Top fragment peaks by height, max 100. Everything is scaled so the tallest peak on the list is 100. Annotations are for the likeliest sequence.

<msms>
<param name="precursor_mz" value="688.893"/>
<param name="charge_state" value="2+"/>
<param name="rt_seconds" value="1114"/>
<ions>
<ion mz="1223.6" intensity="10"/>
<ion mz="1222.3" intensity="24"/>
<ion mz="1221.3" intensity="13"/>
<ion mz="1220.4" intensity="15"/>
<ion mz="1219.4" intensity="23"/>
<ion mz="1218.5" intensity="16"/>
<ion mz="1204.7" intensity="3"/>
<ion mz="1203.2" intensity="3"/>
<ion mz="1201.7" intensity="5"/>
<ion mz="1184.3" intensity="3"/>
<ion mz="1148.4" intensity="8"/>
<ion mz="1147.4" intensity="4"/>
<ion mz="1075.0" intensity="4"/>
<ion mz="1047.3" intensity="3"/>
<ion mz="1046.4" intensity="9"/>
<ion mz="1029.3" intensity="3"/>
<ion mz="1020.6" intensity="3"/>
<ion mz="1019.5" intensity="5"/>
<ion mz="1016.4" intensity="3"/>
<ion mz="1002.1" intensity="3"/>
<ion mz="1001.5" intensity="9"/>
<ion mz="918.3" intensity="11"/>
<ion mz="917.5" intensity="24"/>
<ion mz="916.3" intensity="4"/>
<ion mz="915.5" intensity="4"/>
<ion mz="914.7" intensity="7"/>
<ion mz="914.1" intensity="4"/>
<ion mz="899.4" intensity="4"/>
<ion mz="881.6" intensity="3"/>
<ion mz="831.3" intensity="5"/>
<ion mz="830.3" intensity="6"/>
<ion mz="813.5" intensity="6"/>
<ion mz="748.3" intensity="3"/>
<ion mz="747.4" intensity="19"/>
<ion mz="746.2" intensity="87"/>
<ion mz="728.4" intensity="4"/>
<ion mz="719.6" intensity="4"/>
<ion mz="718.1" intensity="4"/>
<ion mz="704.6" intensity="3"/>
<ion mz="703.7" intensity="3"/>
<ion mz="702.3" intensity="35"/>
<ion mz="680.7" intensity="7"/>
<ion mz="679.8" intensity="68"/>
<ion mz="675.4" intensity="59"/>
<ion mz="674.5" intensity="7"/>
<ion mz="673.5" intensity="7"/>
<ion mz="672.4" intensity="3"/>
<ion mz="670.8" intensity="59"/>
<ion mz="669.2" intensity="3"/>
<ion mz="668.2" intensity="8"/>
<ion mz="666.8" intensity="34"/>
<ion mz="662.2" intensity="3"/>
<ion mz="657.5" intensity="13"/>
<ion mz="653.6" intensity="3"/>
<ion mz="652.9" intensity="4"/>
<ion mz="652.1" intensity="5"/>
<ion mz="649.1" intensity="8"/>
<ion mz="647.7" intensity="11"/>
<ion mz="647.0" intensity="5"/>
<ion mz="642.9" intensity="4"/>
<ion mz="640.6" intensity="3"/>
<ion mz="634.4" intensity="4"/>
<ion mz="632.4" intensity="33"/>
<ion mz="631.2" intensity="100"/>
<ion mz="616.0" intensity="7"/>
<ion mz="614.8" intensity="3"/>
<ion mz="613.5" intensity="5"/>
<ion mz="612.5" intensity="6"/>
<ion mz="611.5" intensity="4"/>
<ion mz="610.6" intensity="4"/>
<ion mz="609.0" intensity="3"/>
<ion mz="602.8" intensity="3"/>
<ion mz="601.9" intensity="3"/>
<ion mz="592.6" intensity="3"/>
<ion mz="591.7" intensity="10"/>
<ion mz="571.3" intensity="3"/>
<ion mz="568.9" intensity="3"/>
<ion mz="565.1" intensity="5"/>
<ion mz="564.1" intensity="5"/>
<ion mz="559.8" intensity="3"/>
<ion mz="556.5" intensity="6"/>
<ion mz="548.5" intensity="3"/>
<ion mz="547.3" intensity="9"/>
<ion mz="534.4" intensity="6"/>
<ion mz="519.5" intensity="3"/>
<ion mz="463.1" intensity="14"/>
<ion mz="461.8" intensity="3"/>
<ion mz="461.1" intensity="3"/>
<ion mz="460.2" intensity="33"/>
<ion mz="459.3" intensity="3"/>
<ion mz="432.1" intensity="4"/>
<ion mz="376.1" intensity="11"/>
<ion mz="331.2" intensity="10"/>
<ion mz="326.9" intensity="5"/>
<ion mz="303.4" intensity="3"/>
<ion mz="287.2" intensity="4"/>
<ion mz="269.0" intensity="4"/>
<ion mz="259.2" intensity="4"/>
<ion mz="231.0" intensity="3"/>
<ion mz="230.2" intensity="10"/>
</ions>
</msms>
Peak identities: y1 (376.1), y2 (463.1), y3 (534.4), y4 (631.2), y5 (702.3), y7 (917.5), y8 (1046.4), b1 (331.2), b2 (460.2), b3 (547.3), b4 (675.4), b5 (746.2), b8 (1001.5), y7-H2O (899.4), a2 (432.1), precursor-H2O++ (679.8), b2 iso1 (461.1), b3 iso1 (548.5), y4 iso1 (632.4), b5 iso1 (747.4), y7 iso1 (918.3), y8 iso1 (1047.3)
Interpretation: [TMT6plex]-TESQAPASK[TMT6plex] (high)
Monoisotopic mass: 1375.7713 Da | Intensity explained: 52% | Source protein: Pseudouridylate synthase TRUB1 (Trub1, Q8C0D0) | Organism: Mus musculus | Precursor neutral mass: 1375.771 Da | Order not fixed by the main ion series: none

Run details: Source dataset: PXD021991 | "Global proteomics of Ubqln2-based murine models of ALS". Organisms in this study: Homo sapiens and Mus musculus. The study asks how loss or mutation of the proteasome shuttle UBQLN2, linked to familial ALS/FTD, changes the proteome of mouse neural tissue. This dataset is one TMT10-plex of hippocampus from Ubqln2 knockout and wild-type littermate male mice. It was split into 12 high-pH reversed-phase fractions, each analysed by SPS-MS3. Recorded for this sample: material: hippocampus; tmt channels: Ubqln2 knockout and wild type littermates mixed; method: TMT10-plex SPS-MS3, Orbitrap Fusion; fraction: 11. Proteolysis was carried out with trypsin. MS/MS fragmentation: CID. Fragment tolerance: 0.5 m/z.